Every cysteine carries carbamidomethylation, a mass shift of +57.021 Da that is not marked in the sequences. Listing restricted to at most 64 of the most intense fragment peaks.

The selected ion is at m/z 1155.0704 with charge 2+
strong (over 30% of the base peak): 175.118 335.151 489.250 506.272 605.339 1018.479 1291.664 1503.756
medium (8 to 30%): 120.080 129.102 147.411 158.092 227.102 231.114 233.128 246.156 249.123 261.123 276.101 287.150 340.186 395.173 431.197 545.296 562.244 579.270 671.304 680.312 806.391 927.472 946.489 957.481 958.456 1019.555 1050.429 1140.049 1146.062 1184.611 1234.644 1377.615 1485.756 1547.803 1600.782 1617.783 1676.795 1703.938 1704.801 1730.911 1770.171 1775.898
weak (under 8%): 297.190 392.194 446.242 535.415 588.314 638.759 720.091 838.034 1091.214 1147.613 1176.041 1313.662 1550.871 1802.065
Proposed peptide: MGSFRINPDGSQSVVEVPYAR [firm, 99%]
Molecular formula: C100H157N29O32S
Monoisotopic mass: 2308.1270 Da
Precursor mass error: -0.3 ppm
Intensity explained: 63%
Bond coverage: 13 of 20
Observed mass: 2308.126 Da
Order not fixed by the main ion series: M1-S3, F4-R5, P8-D9, V14-E16, P18-Y19
Peak annotations:
175.12: y1
246.16: y2
506.27: y4
605.34: y5
1019.56: y9
1147.61: y10
1234.64: y11
1291.66: y12
1503.76: y14
1617.78: y15
276.10: b3
579.27: b5
806.39: b7
1018.48: b9
1377.62: b13
1704.80: b16
158.09: y1-NH3
392.19: y3-NH3
489.25: y4-NH3
588.31: y5-NH3
562.24: b5-NH3
680.31: b13-H2O++
1146.06: p-H2O++
233.13: int. PY-CO
261.12: int. PY
120.08: immonium F

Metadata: Sample details: run type: standard. The peptide ions were fragmented by HCD. Sample: chemically synthesised peptides.